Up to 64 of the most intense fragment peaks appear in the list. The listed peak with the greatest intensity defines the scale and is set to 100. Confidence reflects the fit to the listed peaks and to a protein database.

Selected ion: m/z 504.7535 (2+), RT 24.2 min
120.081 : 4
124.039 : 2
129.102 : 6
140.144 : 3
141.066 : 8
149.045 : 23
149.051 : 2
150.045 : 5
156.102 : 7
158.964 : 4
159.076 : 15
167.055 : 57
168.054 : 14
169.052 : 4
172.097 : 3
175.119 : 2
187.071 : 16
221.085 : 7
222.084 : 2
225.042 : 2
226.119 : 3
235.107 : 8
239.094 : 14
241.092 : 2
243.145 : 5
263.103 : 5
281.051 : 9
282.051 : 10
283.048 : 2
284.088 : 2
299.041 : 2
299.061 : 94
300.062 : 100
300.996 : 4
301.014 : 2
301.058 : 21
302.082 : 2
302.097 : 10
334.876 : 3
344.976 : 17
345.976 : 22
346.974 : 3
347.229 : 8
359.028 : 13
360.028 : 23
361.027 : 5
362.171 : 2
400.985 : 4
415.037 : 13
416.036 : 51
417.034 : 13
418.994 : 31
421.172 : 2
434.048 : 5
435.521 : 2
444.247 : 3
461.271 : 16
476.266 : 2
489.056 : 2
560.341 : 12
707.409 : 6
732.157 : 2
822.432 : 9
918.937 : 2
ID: GEDFVNK(lac)K - 0.40
Observed mass: 1007.492 Da
Peaks accounted for: 120.081 (immonium F) | 129.102 (y1-H2O) | 159.076 (a2) | 187.071 (b2) | 284.088 (b3-H2O) | 302.097 (b3) | 347.229 (y2) | 444.247 (y3-NH3) | 461.271 (y3) | 560.341 (y4) | 707.409 (y5) | 822.432 (y6)

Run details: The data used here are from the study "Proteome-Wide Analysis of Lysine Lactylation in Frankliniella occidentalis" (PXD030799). This one is from Frankliniella sp. BIOUG14947-G11. Whole thrips ground in liquid nitrogen, urea lysis, TCA precipitation, trypsin digestion, anti-L-lactyllysine antibody immunoaffinity enrichment; nanoLC reversed-phase C18, 60 min gradient, Orbitrap data-dependent MS/MS (HCD). Sample details: material: whole insect; extract: anti-lactyllysine immunoaffinity enrichment. Cleaved with trypsin. MS instrument: Q Exactive HF | fragmentation: HCD.